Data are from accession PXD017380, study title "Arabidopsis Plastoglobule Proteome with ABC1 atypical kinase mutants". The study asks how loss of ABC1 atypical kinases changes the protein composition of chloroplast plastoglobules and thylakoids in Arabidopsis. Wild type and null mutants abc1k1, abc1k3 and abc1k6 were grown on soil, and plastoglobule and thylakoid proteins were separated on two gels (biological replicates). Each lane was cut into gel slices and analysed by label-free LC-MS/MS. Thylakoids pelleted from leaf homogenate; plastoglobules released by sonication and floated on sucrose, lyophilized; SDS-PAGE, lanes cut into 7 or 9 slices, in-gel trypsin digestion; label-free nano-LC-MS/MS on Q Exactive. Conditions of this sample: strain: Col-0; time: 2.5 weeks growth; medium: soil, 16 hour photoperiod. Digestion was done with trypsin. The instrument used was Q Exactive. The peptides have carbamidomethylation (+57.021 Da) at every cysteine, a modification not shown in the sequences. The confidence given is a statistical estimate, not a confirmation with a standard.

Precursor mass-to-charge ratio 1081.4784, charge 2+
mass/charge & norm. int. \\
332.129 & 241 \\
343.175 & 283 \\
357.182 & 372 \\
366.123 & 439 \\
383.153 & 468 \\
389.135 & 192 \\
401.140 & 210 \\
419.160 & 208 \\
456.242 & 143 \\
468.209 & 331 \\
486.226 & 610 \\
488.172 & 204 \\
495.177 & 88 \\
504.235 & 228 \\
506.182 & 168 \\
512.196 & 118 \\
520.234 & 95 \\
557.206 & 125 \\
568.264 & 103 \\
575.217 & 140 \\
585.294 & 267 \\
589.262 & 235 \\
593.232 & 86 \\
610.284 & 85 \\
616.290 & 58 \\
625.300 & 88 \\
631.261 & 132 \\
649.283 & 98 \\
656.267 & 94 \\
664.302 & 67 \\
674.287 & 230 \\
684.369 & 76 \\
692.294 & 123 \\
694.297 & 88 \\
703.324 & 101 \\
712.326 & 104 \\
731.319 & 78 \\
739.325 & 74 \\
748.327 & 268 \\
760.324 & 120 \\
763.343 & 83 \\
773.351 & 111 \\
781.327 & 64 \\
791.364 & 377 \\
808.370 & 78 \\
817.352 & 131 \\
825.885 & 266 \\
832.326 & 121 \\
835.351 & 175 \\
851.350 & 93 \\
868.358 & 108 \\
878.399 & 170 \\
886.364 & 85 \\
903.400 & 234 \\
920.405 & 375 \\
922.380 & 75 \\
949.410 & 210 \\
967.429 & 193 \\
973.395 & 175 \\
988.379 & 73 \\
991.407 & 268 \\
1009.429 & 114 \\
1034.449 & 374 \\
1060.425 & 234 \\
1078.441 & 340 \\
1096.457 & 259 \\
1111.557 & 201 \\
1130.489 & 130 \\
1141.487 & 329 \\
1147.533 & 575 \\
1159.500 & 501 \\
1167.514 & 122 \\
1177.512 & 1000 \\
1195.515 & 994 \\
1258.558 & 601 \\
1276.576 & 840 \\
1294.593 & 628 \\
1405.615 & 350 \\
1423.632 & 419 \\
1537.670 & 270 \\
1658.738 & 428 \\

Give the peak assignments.
y(3)	383.153
y(4)	512.196
y(6)	739.325
y(7)	868.358
y(8)	967.429
y(15)	1658.738
b(5)	504.235
b(7)	748.327
b(8)	835.351
b(9)	922.380
b(10)	1009.429
b(11)	1096.457
b(12)	1195.515
b(13)	1294.593
b(14)	1423.632
b(15)	1537.670
y(3)-NH3	366.123
y(4)-NH3	495.177
y(7)-NH3	851.350
y(8)-H2O	949.410
b(5)-H2O	486.226
b(8)-H2O	817.352
b(10)-H2O	991.407
b(11)-H2O	1078.441
b(12)-H2O	1177.512
b(13)-H2O	1276.576
b(14)-H2O	1405.615
a(12)	1167.514
internal-SPM[Oxidation]	332.129
internal-SSPM[Oxidation]	419.160

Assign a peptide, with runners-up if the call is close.
* VETSSPM[Oxidation]SSSSVVENLEYNS 99%

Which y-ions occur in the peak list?
y3, y4, y6, y7, y8 and y15.

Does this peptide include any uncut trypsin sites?
No missed cleavages.